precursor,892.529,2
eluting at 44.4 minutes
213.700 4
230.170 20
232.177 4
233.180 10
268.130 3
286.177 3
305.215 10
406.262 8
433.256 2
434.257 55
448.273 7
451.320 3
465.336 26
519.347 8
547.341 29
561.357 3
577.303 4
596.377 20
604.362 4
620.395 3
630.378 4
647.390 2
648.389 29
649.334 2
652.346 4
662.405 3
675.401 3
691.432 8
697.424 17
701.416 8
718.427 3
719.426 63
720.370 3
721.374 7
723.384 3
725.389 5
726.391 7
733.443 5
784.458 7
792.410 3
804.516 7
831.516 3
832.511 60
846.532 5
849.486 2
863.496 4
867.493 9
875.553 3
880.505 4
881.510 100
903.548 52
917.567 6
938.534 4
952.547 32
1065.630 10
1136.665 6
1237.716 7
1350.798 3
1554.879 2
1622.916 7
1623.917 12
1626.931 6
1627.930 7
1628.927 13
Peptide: unassigned
Precursor neutral mass: 1783.043 Da

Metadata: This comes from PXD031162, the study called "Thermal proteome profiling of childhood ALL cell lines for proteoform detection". The biological material was derived from Homo sapiens. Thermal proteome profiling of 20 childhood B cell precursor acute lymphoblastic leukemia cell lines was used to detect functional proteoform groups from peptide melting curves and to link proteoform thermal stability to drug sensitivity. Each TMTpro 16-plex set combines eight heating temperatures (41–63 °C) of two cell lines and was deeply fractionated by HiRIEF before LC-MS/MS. Sample conditions: material: cells; health: childhood B cell precursor acute lymphoblastic leukemia; extract: soluble protein after heat treatment; fraction: 56. Proteolytic enzyme: trypsin. Mass spectrometer: Q Exactive HF. Fragmentation method: HCD.